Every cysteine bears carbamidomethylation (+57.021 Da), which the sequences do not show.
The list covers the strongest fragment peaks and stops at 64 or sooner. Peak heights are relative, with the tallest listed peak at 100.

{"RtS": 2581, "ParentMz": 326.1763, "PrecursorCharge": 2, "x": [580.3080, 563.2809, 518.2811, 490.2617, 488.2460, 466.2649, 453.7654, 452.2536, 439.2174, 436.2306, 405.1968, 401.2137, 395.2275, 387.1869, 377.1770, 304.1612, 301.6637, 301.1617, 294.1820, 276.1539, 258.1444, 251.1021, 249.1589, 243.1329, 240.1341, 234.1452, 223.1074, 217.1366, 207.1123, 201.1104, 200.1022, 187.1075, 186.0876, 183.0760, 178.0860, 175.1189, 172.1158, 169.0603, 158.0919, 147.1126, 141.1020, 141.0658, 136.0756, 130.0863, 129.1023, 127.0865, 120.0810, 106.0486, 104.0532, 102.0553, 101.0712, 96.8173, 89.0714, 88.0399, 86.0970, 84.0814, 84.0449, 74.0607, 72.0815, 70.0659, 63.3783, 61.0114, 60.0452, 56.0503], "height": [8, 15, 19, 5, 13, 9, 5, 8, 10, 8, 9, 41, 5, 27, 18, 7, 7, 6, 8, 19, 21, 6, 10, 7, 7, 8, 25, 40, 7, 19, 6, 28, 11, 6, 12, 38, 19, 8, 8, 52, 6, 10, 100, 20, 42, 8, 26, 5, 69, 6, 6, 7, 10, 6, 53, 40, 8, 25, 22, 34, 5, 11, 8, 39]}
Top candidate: AFAASGK
Confidence: strong, 85%
PTMs: none | Elemental formula: C29H46N8O9 | Calculated monoisotopic mass: 650.3388 Da | Cleavages seen: 2 of 6 | Stretches of unproven order: F2-G6
Ion assignments:
* 147.1126 = y1
* 580.3080 = y6
* 129.1023 = y1-H2O
* 130.0863 = y1-NH3
* 187.1075 = y2-NH3
* 563.2809 = y6-NH3
* 60.0452 = immonium S
* 84.0814 = immonium K-NH3
* 120.0810 = immonium F

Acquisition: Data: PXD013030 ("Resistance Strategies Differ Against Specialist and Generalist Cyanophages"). Experimental condition: organism: Synechococcus; treatment: cyanophage infection. Digestion: trypsin. Peptides were fragmented with HCD and the spectra were recorded on Q Exactive.